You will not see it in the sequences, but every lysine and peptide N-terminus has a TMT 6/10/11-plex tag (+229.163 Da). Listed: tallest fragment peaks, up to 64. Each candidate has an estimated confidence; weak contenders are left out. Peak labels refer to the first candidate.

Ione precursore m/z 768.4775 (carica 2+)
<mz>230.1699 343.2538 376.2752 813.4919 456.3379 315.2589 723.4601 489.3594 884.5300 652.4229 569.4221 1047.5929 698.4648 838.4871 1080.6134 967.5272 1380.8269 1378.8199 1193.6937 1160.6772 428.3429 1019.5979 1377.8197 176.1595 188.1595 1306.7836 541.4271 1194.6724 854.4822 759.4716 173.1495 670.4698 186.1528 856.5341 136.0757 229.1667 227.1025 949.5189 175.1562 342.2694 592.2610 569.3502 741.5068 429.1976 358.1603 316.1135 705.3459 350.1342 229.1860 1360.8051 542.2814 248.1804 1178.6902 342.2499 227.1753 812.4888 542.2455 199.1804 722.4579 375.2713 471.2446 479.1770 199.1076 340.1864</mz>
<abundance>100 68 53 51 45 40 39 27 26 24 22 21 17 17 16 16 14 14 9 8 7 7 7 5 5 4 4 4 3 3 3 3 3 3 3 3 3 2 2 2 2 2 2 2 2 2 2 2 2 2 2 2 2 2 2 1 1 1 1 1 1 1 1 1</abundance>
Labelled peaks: 136.0757: imm(Y); 199.1804: internal LL-CO; 227.1753: internal LL; 230.1699: tag ion; 315.2589: a1+; 316.1135: internal EDA; 343.2538: b1+; 350.1342: internal DAY; 358.1603: internal LED; 376.2752: y1+; 428.3429: a2+; 429.1976: internal LEDA; 456.3379: b2+; 471.2446: internal LLED; 479.1770: internal EDAY; 489.3594: y2+; 541.4271: a3+; 569.4221: b3+; 652.4229: y3+; 670.4698: a4+; 698.4648: b4+; 723.4601: y4+; 759.4716: precursor-H2O++; 813.4919: b5+; 838.4871: y5+; 856.5341: a6+; 884.5300: b6+; 949.5189: y6-H2O+; 967.5272: y6+; 1019.5979: a7+; 1047.5929: b7+; 1080.6134: y7+; 1160.6772: b8+; 1193.6937: y8+
Ranking:
#1 LLLEDAYIK - 99%
Mods: only the fixed ones
Formula: C67[13C]8H124N12[15N]2O19
Calculated monoisotopic mass: 1534.9376 Da
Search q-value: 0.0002
Source protein: Acetyl-CoA carboxylase, isoform A (Acc, A1Z784)
Residues: 2355-2363

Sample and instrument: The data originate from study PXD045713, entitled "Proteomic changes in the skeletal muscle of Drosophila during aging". In terms of species, the sample is from Drosophila melanogaster. The sample: run type: fraction series; strain: w1118; material: thorax (skeletal muscle), male; mixed conditions: age 1 week and 8 weeks; fraction: 1. The digest was prepared with trypsin. Instrument = Orbitrap Fusion; fragmentation = HCD.